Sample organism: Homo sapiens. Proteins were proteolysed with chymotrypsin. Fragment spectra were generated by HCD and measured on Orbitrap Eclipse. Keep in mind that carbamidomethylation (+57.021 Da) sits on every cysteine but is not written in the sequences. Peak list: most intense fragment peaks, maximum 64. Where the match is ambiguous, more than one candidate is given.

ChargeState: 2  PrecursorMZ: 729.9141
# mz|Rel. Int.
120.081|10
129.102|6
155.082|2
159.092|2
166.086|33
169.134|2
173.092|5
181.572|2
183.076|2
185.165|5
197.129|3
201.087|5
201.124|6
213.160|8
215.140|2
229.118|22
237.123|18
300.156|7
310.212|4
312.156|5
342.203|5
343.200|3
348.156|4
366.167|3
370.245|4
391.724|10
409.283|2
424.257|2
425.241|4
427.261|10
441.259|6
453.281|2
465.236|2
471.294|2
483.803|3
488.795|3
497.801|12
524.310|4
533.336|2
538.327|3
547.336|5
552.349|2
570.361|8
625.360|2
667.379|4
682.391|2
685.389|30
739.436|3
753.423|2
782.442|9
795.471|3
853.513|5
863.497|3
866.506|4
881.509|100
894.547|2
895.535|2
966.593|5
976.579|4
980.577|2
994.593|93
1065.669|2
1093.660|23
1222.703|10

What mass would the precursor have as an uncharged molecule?
1457.814 Da [(m/z − 1.00728) × 2].

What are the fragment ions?
| m/z | ion |
|---|---|
| 166.086 | y1 +F |
| 237.123 | y2 +A |
| 366.167 | y3 +E |
| 465.236 | y4 +V |
| 370.245 | b4 |
| 471.294 | b5 +T |
| 570.361 | b6 +V |
| 685.389 | b7 +D |
| 343.200 | b7^2 |
| 782.442 | b8 +P |
| 391.724 | b8^2 |
| 881.509 | b9 +V |
| 441.259 | b9^2 |
| 994.593 | b10 +I |
| 497.801 | b10^2 |
| 1093.660 | b11 +V |
| 547.336 | b11^2 |
| 1222.703 | b12 +E |
| 348.156 | y3-H2O |
| 453.281 | b5-H2O |
| 552.349 | b6-H2O |
| 667.379 | b7-H2O |
| 863.497 | b9-H2O |
| 976.579 | b10-H2O |
| 488.795 | b10-H2O^2 |
| 538.327 | b11-H2O^2 |
| 853.513 | a9 |
| 966.593 | a10 |
| 1065.669 | a11 |
| 169.134 | PV-CO internal |
| 173.092 | EA-CO internal |
| 183.076 | EA-H2O internal |
| 185.165 | VI-CO internal |
| 197.129 | PV internal |
| 201.087 | EA internal |
| 201.124 | TV internal |
| 213.160 | VI internal |
| 215.140 | LT internal |
| 229.118 | VE internal |
| 300.156 | VEA internal |
| 310.212 | PVI internal |
| 312.156 | VDP internal |
| 342.203 | IVE internal |
| 409.283 | PVIV internal |
| 425.241 | DPVI internal |
| 120.081 | imm F |

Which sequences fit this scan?
KAGLTVDPVIVEAF (0.99)

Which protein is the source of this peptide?
Phosphatidylinositol 4-kinase alpha (PI4KA, P42356), residues 578 to 591.